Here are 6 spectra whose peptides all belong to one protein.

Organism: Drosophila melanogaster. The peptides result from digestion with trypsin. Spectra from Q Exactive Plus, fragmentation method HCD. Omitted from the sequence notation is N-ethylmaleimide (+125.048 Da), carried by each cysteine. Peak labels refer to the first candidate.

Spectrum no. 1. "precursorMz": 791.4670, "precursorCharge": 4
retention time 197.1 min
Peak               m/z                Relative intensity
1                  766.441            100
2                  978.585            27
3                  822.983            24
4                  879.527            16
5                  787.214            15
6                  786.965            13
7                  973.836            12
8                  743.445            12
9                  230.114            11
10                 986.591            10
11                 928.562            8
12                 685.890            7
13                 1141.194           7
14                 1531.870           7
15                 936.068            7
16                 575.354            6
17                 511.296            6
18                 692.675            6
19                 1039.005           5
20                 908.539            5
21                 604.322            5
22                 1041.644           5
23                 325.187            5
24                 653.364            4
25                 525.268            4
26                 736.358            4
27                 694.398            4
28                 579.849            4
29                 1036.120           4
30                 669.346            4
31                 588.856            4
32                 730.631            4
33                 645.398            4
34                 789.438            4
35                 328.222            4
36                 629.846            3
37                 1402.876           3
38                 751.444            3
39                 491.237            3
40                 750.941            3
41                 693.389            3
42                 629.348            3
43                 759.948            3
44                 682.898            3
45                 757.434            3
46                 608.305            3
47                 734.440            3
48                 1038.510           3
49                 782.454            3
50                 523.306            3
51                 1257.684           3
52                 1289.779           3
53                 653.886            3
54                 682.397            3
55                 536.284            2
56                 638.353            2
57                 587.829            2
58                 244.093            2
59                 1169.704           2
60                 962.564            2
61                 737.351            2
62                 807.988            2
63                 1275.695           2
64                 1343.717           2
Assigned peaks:
230.11 → b2
325.19 → internal PLN
328.22 → internal TLL
491.24 → internal PAGHQ
511.30 → y15^3+
525.27 → internal PLNAE
536.28 → b5-H2O
575.35 → y5
587.83 → b11-NH3^2+
604.32 → internal PAGHQI
608.31 → b6-NH3
638.35 → b12-NH3^2+
653.36 → internal PLNAEK
653.89 → y12^2+
682.40 → y13^2+
682.90 → y13^2+ 13C
694.40 → b13-H2O^2+
736.36 → b7-H2O
737.35 → b7-NH3
743.45 → y7
750.94 → b14-H2O^2+
751.44 → b14-H2O^2+ 13C
759.95 → b14^2+
766.44 → y15^2+
786.97 → parent-H2O^4+
787.21 → parent-NH3^4+
822.98 → y16^2+
879.53 → y17^2+
908.54 → y26^3+
928.56 → y9
936.07 → y18^2+
978.59 → y28^3+
986.59 → y19^2+
1036.12 → y20^2+
1041.64 → y10
1141.19 → y22^2+
1169.70 → y11
1275.70 → b12-NH3
1531.87 → y15
Peptide: QTPLNAEKPLVTLLLPAGHQIGKPAPLFAK
Chance of being right: 99%

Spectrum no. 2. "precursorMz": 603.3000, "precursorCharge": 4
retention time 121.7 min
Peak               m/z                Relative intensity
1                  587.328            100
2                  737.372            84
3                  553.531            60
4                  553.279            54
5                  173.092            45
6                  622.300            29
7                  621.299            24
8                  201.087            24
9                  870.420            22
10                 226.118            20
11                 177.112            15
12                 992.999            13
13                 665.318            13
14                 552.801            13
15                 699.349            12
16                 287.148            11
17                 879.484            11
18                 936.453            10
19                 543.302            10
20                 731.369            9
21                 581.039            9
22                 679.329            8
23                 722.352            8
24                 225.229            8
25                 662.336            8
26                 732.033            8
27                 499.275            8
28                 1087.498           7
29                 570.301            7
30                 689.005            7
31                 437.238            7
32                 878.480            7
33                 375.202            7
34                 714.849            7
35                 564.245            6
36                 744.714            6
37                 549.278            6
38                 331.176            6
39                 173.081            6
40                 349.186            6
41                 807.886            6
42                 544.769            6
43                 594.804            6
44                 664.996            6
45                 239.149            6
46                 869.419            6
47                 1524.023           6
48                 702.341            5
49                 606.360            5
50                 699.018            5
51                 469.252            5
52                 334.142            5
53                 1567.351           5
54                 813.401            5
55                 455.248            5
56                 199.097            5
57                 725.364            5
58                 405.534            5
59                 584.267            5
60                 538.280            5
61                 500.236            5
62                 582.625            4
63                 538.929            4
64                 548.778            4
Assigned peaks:
173.09 → a2
201.09 → b2
405.53 → y11^3+
469.25 → y4
500.24 → y9^2+
538.93 → y14^3+
553.28 → y5-NH3
570.30 → y5
662.34 → y17^3+
665.32 → y12^2+
714.85 → y13^2+
737.37 → y19^3+
807.89 → y14^2+
813.40 → y7
870.42 → y8
936.45 → y16^2+
993.00 → y17^2+
Peptide: AEPQLKEWVDKSEGGWTHNAK
Chance of being right: 99%

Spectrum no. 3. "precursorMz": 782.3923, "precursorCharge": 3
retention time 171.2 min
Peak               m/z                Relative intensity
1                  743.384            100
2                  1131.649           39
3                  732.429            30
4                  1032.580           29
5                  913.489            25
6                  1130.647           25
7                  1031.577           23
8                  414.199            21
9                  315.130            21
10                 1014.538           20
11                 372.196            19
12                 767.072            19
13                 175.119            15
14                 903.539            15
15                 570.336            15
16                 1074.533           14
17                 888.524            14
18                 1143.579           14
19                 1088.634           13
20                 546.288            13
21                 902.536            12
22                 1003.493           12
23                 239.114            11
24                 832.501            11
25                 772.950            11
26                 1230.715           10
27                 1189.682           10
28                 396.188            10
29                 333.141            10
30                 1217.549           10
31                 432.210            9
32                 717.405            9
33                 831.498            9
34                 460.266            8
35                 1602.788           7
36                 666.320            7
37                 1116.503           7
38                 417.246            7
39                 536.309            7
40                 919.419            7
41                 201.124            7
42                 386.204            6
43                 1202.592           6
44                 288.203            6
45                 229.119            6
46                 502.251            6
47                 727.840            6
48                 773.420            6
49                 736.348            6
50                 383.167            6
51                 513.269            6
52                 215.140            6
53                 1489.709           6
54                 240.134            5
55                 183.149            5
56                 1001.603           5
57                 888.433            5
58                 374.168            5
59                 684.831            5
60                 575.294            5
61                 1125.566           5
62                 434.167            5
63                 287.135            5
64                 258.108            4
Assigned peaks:
175.12 → y1
315.13 → internal DAQ
372.20 → y6^2+
434.17 → internal FGND
460.27 → y3
502.25 → b10^2+
570.34 → b6
575.29 → y4
666.32 → b13^2+
717.41 → b7
736.35 → b15-H2O^2+
743.38 → y6
913.49 → y8
1003.49 → b10
1014.54 → y9
1074.53 → b11
1125.57 → y10-H2O
1143.58 → y10
1202.59 → b12
1489.71 → b15
1602.79 → b16
Peptide: SRGIGVFGNDAQETGIPADVWR
Chance of being right: 99%

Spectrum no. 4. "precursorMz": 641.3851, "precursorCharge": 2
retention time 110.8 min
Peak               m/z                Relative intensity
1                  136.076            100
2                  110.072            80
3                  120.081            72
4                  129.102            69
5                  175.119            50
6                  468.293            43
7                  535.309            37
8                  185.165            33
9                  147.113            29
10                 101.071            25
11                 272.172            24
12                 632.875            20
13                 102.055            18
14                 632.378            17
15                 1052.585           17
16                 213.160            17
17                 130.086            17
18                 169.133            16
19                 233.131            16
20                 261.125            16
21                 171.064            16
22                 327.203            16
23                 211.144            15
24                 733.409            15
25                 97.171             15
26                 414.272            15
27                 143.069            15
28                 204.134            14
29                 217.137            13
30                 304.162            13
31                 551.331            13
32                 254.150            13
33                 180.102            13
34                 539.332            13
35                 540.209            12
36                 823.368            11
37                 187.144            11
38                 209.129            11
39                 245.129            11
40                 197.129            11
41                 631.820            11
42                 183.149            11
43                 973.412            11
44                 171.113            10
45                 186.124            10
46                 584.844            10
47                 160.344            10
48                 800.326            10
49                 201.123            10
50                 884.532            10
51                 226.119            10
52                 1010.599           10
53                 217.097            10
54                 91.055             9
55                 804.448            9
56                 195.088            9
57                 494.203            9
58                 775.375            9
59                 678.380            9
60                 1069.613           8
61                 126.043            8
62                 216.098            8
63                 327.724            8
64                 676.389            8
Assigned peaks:
102.06 → E immonium
175.12 → y1
185.17 → a2
213.16 → b2
272.17 → y2
327.20 → b3
327.72 → y5^2+
535.31 → y9^2+
584.84 → y10^2+
632.38 → parent-H2O^2+
632.88 → parent-NH3^2+
884.53 → y7
1010.60 → b9
1052.59 → y9-NH3
1069.61 → y9
Peptide: LVNATELIRPR
Chance of being right: 99%

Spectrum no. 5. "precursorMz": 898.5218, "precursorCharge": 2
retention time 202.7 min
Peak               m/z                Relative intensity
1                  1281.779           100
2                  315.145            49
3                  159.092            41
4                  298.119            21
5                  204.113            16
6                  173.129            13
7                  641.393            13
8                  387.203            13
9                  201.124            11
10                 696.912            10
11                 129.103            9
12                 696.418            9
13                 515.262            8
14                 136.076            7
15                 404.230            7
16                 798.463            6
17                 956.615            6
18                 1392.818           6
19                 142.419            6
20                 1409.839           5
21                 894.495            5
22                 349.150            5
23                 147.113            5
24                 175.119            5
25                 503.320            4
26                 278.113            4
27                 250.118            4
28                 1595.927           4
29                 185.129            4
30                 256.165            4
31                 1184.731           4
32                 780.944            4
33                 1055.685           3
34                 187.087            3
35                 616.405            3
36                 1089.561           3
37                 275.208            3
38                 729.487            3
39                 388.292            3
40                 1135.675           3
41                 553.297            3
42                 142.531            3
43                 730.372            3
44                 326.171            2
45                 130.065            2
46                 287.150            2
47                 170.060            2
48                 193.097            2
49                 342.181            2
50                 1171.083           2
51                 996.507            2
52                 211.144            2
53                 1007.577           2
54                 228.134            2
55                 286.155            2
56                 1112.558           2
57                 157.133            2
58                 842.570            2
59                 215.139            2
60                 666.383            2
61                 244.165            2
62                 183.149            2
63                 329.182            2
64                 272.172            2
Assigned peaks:
129.10 → y1-H2O
147.11 → y1
159.09 → W immonium
173.13 → a2
201.12 → b2
228.13 → internal NI
275.21 → y2
286.16 → internal VW
287.15 → internal WQ-CO
315.15 → internal WQ
326.17 → internal PEV
387.20 → b3
388.29 → y3
503.32 → y4
515.26 → b4
553.30 → internal PEVNI
616.41 → y5
641.39 → y11^2+
666.38 → internal PEVNIL
696.42 → y12-H2O^2+
696.91 → y12-NH3^2+
729.49 → y6
798.46 → y13^2+
842.57 → y7
956.62 → y8
1055.69 → y9
1184.73 → y10
1281.78 → y11
1392.82 → y12-NH3
1409.84 → y12
1595.93 → y13
Peptide: TVWQPEVNILLDLKK
Chance of being right: 99%

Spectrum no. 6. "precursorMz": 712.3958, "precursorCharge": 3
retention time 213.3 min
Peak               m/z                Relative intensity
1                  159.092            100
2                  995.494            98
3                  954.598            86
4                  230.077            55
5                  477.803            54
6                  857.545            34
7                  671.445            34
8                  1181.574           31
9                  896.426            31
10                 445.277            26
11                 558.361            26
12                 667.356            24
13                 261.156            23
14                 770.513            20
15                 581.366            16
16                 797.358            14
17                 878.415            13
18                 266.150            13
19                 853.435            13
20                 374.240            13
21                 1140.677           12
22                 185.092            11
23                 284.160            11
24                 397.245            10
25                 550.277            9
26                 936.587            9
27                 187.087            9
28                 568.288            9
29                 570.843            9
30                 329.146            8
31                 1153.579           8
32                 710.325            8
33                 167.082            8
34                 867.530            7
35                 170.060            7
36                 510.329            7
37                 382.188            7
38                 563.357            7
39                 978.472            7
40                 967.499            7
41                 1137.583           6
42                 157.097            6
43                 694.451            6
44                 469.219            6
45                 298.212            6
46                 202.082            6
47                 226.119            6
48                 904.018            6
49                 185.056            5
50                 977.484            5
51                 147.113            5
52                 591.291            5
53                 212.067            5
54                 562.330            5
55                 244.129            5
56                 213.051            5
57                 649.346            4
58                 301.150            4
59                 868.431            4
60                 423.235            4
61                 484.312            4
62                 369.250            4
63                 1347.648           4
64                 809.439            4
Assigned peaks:
147.11 → y1
157.10 → internal PS-CO
159.09 → W immonium
167.08 → internal PS-H2O
185.09 → internal PS
202.08 → a2
212.07 → b2-H2O
213.05 → b2-NH3
230.08 → b2
244.13 → y2-NH3
261.16 → y2
266.15 → internal PSV-H2O
284.16 → internal PSV
298.21 → internal LLA
301.15 → a3
329.15 → b3
374.24 → y3
382.19 → internal PFH
397.25 → internal PSVL
423.24 → internal HSVV
445.28 → y4
469.22 → internal PFHS
477.80 → y9^2+
510.33 → internal PSVLL
558.36 → y5
562.33 → y10-NH3^2+
568.29 → internal PFHSV
570.84 → y10^2+
581.37 → internal PSVLLA
591.29 → b10^2+
667.36 → internal PFHSVV
671.45 → y6
710.33 → b6
770.51 → y7
797.36 → b7
857.55 → y8
868.43 → a8
878.42 → b8-H2O
896.43 → b8
904.02 → y16^2+
936.59 → y9-H2O
954.60 → y9
967.50 → a9
977.48 → b9-H2O
978.47 → b9-NH3
995.49 → b9
1140.68 → y10
1153.58 → a10
1181.57 → b10
1347.65 → b12-H2O
Peptide: DNVPFHSVVWPSVLLAINK
Chance of being right: 99%

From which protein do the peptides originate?
Methionine--tRNA ligase, cytoplasmic (MetRS, A1ZBE9).

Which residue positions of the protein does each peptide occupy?
LVNATELIRPR (416-426), AEPQLKEWVDKSEGGWTHNAK (449-469), DNVPFHSVVWPSVLLAINK (547-565), SRGIGVFGNDAQETGIPADVWR (589-610), QTPLNAEKPLVTLLLPAGHQIGKPAPLFAK (767-796), TVWQPEVNILLDLKK (917-931).

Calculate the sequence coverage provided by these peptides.
118 of its 1022 residues (12%).